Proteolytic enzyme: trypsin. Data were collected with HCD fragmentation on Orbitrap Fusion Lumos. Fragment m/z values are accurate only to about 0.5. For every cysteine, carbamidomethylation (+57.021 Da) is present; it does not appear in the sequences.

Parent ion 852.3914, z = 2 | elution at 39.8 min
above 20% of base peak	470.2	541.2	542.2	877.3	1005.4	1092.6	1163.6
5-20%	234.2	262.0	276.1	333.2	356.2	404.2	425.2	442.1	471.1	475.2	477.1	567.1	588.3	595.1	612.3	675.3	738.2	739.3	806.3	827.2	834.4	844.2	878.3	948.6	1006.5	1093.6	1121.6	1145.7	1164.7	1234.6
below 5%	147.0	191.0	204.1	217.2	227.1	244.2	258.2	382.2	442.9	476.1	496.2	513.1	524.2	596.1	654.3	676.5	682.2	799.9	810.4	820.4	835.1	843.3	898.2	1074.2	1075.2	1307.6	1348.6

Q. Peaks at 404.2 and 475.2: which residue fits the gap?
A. The distance between the peaks is 71.0, which fits the residue mass of alanine (A), 71.0.

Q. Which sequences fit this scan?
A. (-17.03)-QPM(+15.99)NAASGAAMSLAGAEK
P(correct): 99%
Competing matches: nothing close

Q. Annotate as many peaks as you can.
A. y1 at 147.0, b2-H2O at 191.0, y2-H2O at 258.2, y2 at 276.1, b3 at 356.2, y4 at 404.2, a4 at 442.1, b4 at 470.2, b4 isotope at 471.1, y5 at 475.2, y5 isotope at 476.1, a5 at 513.1, b5-NH3 at 524.2, b5 at 541.2, b5 isotope at 542.2, y6 at 588.3, b6-NH3 at 595.1, b6-NH3 isotope at 596.1, b6 at 612.3, y7 at 675.3, y7 isotope at 676.5, b7-NH3 at 682.2, b8-H2O at 738.2, b8-NH3 at 739.3, y8 at 806.3, b9-NH3 at 810.4, b9 at 827.2, y9 at 877.3, y9 isotope at 878.3, b10 at 898.2, y10 at 948.6, y11 at 1005.4, y11 isotope at 1006.5, y12 at 1092.6, y12 isotope at 1093.6, y13-H2O at 1145.7, y13 at 1163.6, y13 isotope at 1164.7, y14 at 1234.6, y15 at 1348.6

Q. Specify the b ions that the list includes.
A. b3, b4, b5, b6, b9 and b10.

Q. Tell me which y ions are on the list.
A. y1, y2, y4, y5, y6, y7, y8, y9, y10, y11, y12, y13, y14 and y15.

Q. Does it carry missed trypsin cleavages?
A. Zero missed sites.